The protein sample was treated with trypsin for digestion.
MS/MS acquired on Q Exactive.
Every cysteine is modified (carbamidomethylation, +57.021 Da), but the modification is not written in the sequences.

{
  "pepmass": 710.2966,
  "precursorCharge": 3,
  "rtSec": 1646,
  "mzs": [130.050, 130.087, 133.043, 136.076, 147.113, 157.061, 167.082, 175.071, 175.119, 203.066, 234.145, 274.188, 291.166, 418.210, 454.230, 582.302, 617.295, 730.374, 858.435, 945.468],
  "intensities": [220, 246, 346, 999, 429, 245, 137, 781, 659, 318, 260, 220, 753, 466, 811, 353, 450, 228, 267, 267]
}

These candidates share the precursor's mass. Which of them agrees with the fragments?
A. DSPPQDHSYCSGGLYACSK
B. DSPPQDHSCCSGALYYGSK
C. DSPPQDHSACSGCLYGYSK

Candidate B. Count the b and y ions that match: 3 for A, 9 for B and 6 for C.

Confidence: very strong, 99%
Ion assignments: 136.08 -> Imm-Y, 454.23 -> y4, 175.07 -> a2, 291.17 -> y3, 617.30 -> y5, 147.11 -> y1, 133.04 -> Imm-C(cam), 203.07 -> b2, 858.44 -> y8, 945.47 -> y9, 234.15 -> y2, 130.09 -> y1-NH3, 730.37 -> y6